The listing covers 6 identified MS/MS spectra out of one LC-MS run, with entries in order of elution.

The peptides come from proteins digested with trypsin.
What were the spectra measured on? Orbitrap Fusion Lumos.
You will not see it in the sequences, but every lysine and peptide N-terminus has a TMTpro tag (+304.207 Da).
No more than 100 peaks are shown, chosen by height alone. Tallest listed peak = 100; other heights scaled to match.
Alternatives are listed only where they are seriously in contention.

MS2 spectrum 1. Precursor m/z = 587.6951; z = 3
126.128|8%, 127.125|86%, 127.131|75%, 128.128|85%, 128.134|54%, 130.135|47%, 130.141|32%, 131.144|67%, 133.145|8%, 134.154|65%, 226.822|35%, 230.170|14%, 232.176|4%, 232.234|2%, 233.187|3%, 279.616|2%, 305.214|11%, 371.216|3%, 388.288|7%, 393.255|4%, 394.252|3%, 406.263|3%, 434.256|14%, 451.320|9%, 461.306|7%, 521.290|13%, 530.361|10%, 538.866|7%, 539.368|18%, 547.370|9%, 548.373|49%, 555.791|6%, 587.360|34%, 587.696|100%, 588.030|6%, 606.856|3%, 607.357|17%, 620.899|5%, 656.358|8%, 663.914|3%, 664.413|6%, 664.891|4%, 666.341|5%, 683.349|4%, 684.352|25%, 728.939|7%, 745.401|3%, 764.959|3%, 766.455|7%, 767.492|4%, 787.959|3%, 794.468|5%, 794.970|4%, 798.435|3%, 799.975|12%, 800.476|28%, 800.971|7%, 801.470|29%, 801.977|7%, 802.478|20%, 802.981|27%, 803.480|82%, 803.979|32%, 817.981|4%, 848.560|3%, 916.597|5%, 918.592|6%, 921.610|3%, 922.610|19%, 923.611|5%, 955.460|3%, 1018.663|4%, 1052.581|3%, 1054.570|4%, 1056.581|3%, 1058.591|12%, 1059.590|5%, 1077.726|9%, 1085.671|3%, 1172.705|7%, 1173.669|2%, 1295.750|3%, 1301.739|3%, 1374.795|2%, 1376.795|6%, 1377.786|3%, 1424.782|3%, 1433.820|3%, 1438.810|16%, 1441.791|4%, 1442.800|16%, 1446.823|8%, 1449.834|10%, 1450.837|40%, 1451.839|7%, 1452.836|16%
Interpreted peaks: 587.696 precursor^3, 127.125 reporter, 128.128 reporter, 127.131 reporter, 131.144 reporter, 134.154 reporter, 128.134 reporter, 548.373 y2, 130.135 reporter, 130.141 reporter, 684.352 b3, 539.368 y4^2, 607.357 b5^2, 434.256 b1, 521.290 b2, 305.214 tag ion, 530.361 y2-18, 1077.726 y4, 451.320 y1, 126.128 reporter, 656.358 a3, 133.145 reporter, 664.413 y6^2, 588.030 precursor^3 iso1, 620.899 y5^2, 666.341 b3-18, 406.263 a1
Match: ESYPKPK
Conf.: high, 99%
Stretches of unproven order: P4-K5

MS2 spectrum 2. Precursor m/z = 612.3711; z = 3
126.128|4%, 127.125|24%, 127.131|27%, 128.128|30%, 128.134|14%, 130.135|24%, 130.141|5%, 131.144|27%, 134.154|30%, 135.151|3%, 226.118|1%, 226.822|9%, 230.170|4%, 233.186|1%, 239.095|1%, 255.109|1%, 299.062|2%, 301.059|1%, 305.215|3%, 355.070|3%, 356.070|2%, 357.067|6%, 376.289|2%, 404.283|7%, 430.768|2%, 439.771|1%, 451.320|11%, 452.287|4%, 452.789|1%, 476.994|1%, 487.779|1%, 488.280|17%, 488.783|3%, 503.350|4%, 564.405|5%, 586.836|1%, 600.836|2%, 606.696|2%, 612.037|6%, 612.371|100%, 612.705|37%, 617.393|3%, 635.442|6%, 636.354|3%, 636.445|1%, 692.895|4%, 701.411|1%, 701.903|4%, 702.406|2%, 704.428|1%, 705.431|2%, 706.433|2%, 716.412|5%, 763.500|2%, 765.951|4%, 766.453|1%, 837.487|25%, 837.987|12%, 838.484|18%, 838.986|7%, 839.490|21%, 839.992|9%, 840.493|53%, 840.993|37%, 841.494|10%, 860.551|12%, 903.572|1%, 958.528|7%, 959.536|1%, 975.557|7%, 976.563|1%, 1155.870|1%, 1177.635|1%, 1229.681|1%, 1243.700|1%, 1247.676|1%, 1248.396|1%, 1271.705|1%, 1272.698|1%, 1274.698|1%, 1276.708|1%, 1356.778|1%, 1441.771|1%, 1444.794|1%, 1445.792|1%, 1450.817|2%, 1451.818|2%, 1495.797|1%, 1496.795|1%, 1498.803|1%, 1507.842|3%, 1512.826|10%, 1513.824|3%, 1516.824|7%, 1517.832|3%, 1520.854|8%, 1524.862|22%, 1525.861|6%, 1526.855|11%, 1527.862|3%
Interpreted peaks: 612.371 precursor^3, 612.705 precursor^3 iso1, 134.154 reporter, 128.128 reporter, 127.131 reporter, 131.144 reporter, 130.135 reporter, 127.125 reporter, 488.280 b6^2, 128.134 reporter, 860.551 y5, 451.320 y1, 404.283 b1, 958.528 b6-17, 975.557 b6, 635.442 y3, 564.405 y2, 716.412 y10^2, 130.141 reporter, 692.895 b10^2, 503.350 b2, 126.128 reporter, 305.215 tag ion, 135.151 reporter, 488.783 b6^2 iso1, 636.354 b9^2, 617.393 b3, 606.696 precursor-17^3, 430.768 b5^2, 376.289 a1, 763.500 y4, 600.836 b8^2, 636.445 y3 iso1, 959.536 b6-17 iso1, 1272.698 b9 iso1, 704.428 b4, 1271.705 b9, 1243.700 a9, 976.563 b6 iso1
Match: VVNSRDPQALK
Conf.: high, 99%
Stretches of unproven order: none

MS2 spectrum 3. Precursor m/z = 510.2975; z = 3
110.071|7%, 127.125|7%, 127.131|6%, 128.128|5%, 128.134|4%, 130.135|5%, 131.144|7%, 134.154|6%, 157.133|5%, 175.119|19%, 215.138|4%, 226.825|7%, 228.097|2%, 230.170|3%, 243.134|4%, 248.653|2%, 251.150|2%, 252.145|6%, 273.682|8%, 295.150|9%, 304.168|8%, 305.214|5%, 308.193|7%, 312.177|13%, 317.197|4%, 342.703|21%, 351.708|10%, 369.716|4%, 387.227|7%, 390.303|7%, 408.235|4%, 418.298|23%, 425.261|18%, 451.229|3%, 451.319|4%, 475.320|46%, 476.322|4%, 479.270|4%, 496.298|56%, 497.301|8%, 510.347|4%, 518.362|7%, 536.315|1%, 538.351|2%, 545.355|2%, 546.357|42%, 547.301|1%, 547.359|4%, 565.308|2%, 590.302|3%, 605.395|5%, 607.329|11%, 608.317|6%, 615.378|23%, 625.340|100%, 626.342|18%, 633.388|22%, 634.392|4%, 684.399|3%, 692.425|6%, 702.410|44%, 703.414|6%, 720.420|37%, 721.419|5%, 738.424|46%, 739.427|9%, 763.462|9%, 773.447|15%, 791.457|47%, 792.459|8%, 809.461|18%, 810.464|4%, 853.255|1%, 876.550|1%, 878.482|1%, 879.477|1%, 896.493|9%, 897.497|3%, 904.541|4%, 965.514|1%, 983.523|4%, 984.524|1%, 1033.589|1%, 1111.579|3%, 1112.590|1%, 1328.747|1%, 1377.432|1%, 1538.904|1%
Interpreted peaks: 625.340 y5, 496.298 y4, 791.457 b6, 475.320 b2, 738.424 y6, 702.410 b5-18, 546.357 b3, 720.420 b5, 615.378 b4-18, 418.298 b1, 633.388 b4, 175.119 y1, 809.461 y7, 425.261 y3, 626.342 y5 iso1, 773.447 b6-18, 312.177 y2, 607.329 y5-18, 896.493 y8, 739.427 y6 iso1, 763.462 a6, 295.150 y2-17, 497.301 y4 iso1, 792.459 b6 iso1, 304.168 y5-18^2, 518.362 a3, 110.071 immonium H, 127.125 reporter, 131.144 reporter, 390.303 a1, 134.154 reporter, 692.425 a5, 608.317 y5-17, 703.414 b5-18 iso1, 127.131 reporter, 128.128 reporter, 721.419 b5 iso1, 130.135 reporter, 305.214 tag ion, 605.395 a4, 243.134 int(IE), 547.359 b3 iso1, 479.270 y4-17, 810.464 y7 iso1, 983.523 y9, 128.134 reporter, 904.541 b7, 476.322 b2 iso1, 634.392 b4 iso1, 408.235 y3-17, 369.716 y6^2, 215.138 int(IE-28), 451.229 int(EALH), 897.497 y8 iso1, 1111.579 y11, 248.653 y4^2, 251.150 int(LH), 1033.589 b8, 984.524 y9 iso1, 878.482 y8-18, 1112.590 y11 iso1, 965.514 y9-18, 876.550 a7
Match: IGASSAIEALHR
Conf.: high, 99%
Stretches of unproven order: none

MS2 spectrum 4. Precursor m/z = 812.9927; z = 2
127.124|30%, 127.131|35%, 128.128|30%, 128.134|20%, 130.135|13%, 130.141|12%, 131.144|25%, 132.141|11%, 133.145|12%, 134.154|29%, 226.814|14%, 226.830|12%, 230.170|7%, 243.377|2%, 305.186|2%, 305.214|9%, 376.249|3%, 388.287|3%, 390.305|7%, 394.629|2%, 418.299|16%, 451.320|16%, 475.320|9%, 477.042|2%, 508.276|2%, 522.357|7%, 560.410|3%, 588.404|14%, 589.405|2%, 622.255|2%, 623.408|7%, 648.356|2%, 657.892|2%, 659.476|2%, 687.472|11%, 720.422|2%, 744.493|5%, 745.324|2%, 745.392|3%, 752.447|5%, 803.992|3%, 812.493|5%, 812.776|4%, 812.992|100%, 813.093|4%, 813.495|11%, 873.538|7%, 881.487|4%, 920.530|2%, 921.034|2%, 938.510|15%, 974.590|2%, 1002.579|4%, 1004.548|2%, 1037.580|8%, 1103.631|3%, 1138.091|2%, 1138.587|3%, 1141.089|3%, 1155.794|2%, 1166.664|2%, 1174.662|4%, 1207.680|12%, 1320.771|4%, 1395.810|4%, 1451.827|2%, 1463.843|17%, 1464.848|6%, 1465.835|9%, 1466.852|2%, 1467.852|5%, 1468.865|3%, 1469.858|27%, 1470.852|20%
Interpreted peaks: 812.992 precursor^2, 127.131 reporter, 128.128 reporter, 127.124 reporter, 134.154 reporter, 131.144 reporter, 128.134 reporter, 418.299 b1, 451.320 y1, 938.510 y6, 588.404 b3, 130.135 reporter, 130.141 reporter, 133.145 reporter, 1207.680 y9, 687.472 b4, 813.495 precursor^2 iso1, 132.141 reporter, 305.214 tag ion, 475.320 b2, 1037.580 y7, 623.408 y3, 522.357 y2, 390.305 a1, 873.538 b6, 744.493 b5, 752.447 y4, 881.487 y5, 1002.579 b7, 1174.662 b9, 803.992 precursor-18^2, 1103.631 b8, 560.410 a3, 974.590 a7, 659.476 a4, 589.405 b3 iso1
Match: IGLVGEETAK
Conf.: high, 99%
Stretches of unproven order: none

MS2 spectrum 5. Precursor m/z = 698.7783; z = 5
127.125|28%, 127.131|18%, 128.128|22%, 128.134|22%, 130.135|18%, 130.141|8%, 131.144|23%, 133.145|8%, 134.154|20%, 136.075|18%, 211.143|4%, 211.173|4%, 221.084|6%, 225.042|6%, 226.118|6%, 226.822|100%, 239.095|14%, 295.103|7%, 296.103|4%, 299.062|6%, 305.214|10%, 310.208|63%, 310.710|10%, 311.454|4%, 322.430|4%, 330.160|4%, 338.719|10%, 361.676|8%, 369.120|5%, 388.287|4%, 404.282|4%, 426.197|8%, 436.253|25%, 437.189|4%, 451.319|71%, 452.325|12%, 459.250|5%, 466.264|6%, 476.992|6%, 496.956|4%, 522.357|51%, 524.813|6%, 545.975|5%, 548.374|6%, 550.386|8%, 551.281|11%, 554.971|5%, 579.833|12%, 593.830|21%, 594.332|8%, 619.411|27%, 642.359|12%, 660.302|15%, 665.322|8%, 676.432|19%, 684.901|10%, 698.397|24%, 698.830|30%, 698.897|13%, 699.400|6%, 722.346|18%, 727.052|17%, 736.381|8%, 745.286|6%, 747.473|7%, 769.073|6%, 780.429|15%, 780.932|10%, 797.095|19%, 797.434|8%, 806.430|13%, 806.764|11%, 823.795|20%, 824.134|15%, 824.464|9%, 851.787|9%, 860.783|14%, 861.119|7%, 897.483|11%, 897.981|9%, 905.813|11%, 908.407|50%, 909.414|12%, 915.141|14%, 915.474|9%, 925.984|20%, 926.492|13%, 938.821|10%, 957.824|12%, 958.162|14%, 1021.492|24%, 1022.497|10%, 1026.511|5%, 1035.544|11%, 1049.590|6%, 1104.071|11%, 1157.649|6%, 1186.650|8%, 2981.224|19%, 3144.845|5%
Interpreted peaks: 451.319 y1, 310.208 y3^2, 522.357 y2, 908.407 b6, 127.125 reporter, 619.411 y3, 436.253 b1, 1021.492 b7, 131.144 reporter, 128.134 reporter, 128.128 reporter, 823.795 y16^3, 134.154 reporter, 676.432 y4, 136.075 immonium Y, 722.346 b4, 130.135 reporter, 127.131 reporter, 824.134 y16^3 iso1, 915.141 b18^3, 860.783 b17^3, 958.162 b20^3 iso1, 806.430 b16^3, 909.414 b6 iso1, 452.325 y1 iso1, 957.824 b20^3, 806.764 b16^3 iso1, 1035.544 b13^2, 551.281 b2, 1104.071 b14^2, 310.710 y3^2 iso1, 938.821 b19^3, 338.719 y4^2, 305.214 tag ion, 1022.497 b7 iso1, 915.474 b18^3 iso1, 824.464 y16^3 iso2, 665.322 b3, 133.145 reporter, 736.381 b14^3, 130.141 reporter, 861.119 b17^3 iso1, 747.473 y5, 1049.590 int(PQYIKD), 226.118 int(PQ), 211.143 int(LP)
Match: MDNGEGLPQYIKDHPIYYAGPAK
Conf.: high, 99%
Stretches of unproven order: E5-G6, P8-D13, P15-I16

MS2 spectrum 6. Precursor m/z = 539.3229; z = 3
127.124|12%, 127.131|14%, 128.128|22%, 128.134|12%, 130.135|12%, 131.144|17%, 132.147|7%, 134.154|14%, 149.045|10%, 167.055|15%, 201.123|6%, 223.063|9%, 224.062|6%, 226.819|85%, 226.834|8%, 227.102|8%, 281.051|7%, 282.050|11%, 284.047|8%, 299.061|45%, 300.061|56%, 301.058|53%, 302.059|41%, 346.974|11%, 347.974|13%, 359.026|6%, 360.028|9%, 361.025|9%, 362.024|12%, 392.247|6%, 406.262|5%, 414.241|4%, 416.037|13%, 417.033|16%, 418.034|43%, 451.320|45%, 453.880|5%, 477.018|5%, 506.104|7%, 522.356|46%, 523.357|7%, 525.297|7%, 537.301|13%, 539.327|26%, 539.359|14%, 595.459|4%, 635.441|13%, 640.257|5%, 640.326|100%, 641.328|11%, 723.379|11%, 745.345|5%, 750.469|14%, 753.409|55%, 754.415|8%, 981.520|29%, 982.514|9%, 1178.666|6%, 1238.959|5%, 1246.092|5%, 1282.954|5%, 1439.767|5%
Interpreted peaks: 640.326 b3, 753.409 b4, 522.356 y2, 451.320 y1, 981.520 b6, 128.128 reporter, 131.144 reporter, 134.154 reporter, 127.131 reporter, 750.469 y4, 635.441 y3, 130.135 reporter, 127.124 reporter, 128.134 reporter, 641.328 b3 iso1, 754.415 b4 iso1, 525.297 b2, 132.147 reporter, 523.357 y2 iso1
Match: GYDILDLAK
Conf.: high, 99%
Stretches of unproven order: G1-Y2